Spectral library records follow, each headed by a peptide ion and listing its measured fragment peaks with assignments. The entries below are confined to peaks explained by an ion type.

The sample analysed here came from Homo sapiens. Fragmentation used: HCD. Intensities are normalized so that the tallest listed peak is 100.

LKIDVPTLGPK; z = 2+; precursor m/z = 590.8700
129.103	100	y1-H2O
130.087	6	y1-NH3
147.113	9	y1
187.145	3	int. TL-CO
197.129	1	int. VP
199.109	1	int. PT
215.140	3	int. TL
225.160	5	b2-NH3
226.157	1	y2-H2O
229.119	1	int. ID
242.187	23	b2
244.166	6	y2
301.188	14	y3
312.193	1	int. PTL
337.262	3	b3-H2O
355.272	12	b3
357.215	1	int. KID
369.216	1	int. PTLG
414.272	4	y4
456.286	1	int. KIDV
470.300	4	b4
515.319	1	y5
525.812	2	y10-NH3++
534.330	20	y10++
569.368	2	b5
594.362	3	y6-H2O
612.374	42	y6
711.444	27	y7
826.470	43	y8
939.554	78	y9
Posterior probability: 99%

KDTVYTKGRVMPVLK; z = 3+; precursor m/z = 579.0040
129.103	100	y1-H2O
130.087	37	y1-NH3
136.075	7	imm. Y
147.113	54	y1
169.133	2	int. PV-CO
173.129	6	int. TV-CO
197.128	7	int. PV
201.123	6	int. TV
217.082	3	int. DT
226.119	12	b2-H2O
227.103	10	b2-NH3
230.151	2	int. TK
242.186	6	y2-H2O
244.129	17	b2
260.197	34	y2
298.141	9	int. DTV-H2O
316.152	4	int. DTV
328.148	2	b3-NH3
359.264	2	y3
416.250	2	a4
444.247	2	b4
456.320	15	y4
514.328	2	y9++
516.783	6	b9-NH3++
525.291	3	b9++
564.852	11	y10++
573.003	14	parent-H2O+++
573.330	47	parent-NH3+++
631.836	2	b11-NH3++
640.347	16	b11++
646.384	32	y11++
680.361	6	b12-NH3++
688.870	15	b12++
695.917	19	y12++
729.399	7	b13-H2O++
729.895	14	b13-NH3++
737.435	3	y13-H2O++
737.938	4	y13-H2O++ 13C
738.407	48	b13++
746.439	49	y13++
785.939	2	b14-H2O++
786.440	5	b14-NH3++
794.949	28	b14++
803.954	79	y14++
836.449	5	b7
899.550	10	y8
1027.645	7	y9
1128.693	7	y10
1279.678	2	b11
1291.759	6	y11
Posterior probability: 99%